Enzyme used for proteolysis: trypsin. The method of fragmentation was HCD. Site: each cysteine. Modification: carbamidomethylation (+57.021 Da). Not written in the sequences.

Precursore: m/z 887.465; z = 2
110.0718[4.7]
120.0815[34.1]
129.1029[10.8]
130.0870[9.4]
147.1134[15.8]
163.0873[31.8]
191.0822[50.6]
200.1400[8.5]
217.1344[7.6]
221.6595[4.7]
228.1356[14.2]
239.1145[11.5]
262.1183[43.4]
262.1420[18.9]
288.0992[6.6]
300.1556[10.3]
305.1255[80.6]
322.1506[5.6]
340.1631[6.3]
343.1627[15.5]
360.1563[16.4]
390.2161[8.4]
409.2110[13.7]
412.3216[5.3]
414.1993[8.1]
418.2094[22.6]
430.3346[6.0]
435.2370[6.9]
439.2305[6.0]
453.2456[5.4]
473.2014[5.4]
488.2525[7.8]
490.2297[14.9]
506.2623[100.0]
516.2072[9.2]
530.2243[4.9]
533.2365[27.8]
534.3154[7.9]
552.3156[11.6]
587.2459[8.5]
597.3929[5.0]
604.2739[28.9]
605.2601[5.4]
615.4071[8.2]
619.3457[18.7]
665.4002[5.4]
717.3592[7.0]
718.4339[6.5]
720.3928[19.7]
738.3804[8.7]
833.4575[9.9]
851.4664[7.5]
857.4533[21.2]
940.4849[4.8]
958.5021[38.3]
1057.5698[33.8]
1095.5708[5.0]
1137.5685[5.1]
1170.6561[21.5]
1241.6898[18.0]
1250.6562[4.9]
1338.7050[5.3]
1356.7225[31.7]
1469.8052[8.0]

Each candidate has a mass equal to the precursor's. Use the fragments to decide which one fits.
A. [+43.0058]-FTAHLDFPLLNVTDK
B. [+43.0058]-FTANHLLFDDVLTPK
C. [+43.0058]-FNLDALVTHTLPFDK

Choice C ([+43.0058]-FNLDALVTHTLPFDK). In terms of matched b and y ions, the counts are 3 for A, 2 for B and 19 for C.

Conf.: confident
Labelled peaks: y1 at 147.1134; y2 at 262.1420; y3 at 409.2110; y4 at 506.2623; y5 at 619.3457; y6 at 720.3928; y7 at 857.4533; y8 at 958.5021; y9 at 1057.5698; y10 at 1170.6561; y11 at 1241.6898; y12 at 1356.7225; y13 at 1469.8052; b1 at 191.0822; b2 at 305.1255; b3 at 418.2094; b4 at 533.2365; b5 at 604.2739; b6 at 717.3592; y1-H2O at 129.1029; y1-NH3 at 130.0870; y4-H2O at 488.2525; y8-H2O at 940.4849; y12-H2O at 1338.7050; b2-NH3 at 288.0992; b4-NH3 at 516.2072; b5-NH3 at 587.2459; b10-H2O at 1137.5685; b11-H2O at 1250.6562; a1 at 163.0873; a3 at 390.2161; int NL-CO at 200.1400; int NL at 228.1356; int TH at 239.1145; int LDA at 300.1556; int THT-H2O at 322.1506; int THT at 340.1631; int NLD at 343.1627; int PFD at 360.1563; int NLDA at 414.1993; int VTHT at 439.2305; int THTL at 453.2456; immonium H at 110.0718; immonium F at 120.0815